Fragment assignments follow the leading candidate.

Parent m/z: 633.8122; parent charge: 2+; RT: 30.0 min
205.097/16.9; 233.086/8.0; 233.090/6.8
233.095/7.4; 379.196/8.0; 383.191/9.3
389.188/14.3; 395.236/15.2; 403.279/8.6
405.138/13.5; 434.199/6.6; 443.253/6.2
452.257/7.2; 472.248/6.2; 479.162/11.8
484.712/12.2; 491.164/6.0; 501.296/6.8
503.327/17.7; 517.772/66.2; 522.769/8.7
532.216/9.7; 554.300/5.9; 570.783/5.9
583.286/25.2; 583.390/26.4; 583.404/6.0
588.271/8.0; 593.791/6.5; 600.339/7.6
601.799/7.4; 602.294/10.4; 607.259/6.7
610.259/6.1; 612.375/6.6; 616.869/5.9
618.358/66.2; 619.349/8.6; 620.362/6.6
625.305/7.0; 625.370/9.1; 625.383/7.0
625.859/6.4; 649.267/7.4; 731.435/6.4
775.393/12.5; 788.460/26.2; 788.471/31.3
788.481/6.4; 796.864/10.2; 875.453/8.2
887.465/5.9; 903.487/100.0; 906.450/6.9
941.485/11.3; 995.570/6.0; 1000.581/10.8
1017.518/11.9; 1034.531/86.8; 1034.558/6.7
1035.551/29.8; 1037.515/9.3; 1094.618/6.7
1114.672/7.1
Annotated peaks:
y4: 503.327
y5: 618.358
y6: 731.435
y7: 788.460
y8: 903.487
y8++: 452.257
y9: 1034.531
y9++: 517.772
y10++: 583.286
b2: 233.095
b4: 479.162
b6: 649.267
y5-H2O: 600.339
y9-NH3: 1017.518
a2: 205.097
precursor-NH3++: 625.305
internal DTVR: 472.248
Likeliest peptide: TMMDGIDTVRK
P(correct): 0.99
Mods: none | Molecular formula: C51H91N15O18S2 | Calculated mass: 1265.6108 Da | Mass error: -0.7 ppm | Matched intensity: 52% | Bond coverage: 7 of 10 | Source protein: Peptidase C-terminal archaeal/bacterial domain-containing protein (NEF87_003669, A0ABY6HY70) | Protein positions: 447-457 | Precursor neutral mass: 1265.610 Da | Residues the ladder does not order: T8-K11

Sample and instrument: Species sampled: Candidatus Lokiarchaeum ossiferum. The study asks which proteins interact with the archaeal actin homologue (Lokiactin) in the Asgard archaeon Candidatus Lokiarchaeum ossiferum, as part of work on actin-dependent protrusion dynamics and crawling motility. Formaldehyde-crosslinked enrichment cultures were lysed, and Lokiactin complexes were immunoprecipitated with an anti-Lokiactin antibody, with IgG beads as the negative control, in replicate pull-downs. Conditions of this sample: material: formaldehyde-crosslinked cell lysate; treatment: anti-Lokiactin antibody pull-down; extract: immunoprecipitation, on-bead digest. Protease used: trypsin. These spectra were measured on timsTOF HT.